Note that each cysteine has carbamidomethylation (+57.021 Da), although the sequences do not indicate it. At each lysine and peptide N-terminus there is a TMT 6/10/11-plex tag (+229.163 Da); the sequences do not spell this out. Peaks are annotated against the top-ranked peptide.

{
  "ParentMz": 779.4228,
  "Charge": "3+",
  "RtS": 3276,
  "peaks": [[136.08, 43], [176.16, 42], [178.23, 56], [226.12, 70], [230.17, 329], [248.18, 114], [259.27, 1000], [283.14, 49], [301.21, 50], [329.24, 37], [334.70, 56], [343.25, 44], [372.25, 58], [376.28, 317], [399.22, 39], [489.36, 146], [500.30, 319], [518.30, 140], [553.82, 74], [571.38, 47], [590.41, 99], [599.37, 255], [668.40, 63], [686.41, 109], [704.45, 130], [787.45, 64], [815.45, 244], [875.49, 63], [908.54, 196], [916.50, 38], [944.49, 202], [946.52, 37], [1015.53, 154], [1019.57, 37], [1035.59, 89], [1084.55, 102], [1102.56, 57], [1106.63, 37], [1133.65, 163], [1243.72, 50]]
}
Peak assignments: 230.17 cleaved tag; 500.30 b3; 376.28 y1; 599.37 b4; 815.45 b6; 944.49 b7; 908.54 y6; 1133.65 y8; 1015.53 b8; 489.36 y2; 704.45 y4; 686.41 b5; 1084.55 b9-H2O; 590.41 y3; 226.12 int(PQ); 787.45 a6; 668.40 b5-H2O; 372.25 b2; 1102.56 b9; 301.21 b1; 283.14 int(PQG); 571.38 a4; 916.50 a7; 1019.57 y7-NH3
Candidate: AAQVSEEASTPQGFNTLK, secure, 99%
Modified residues: only the fixed ones
Formula: C96[13C]8H168N24[15N]2O34
Theoretical neutral mass: 2335.2425 Da
Share of listed intensity explained: 63%
Bond coverage: 15 of 17
Protein: General stress protein 13 (yugI, P80870)
Residues: 95-112
Organism: Bacillus subtilis

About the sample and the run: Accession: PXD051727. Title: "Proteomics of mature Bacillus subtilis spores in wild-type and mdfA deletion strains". The sample analysed here came from Bacillus subtilis PY79. Conditions of this sample: strain: PY79; material: mature spores; extract: high pH reversed-phase peptide fraction; fraction: 4. Protease used: trypsin. Data were collected on Orbitrap Fusion.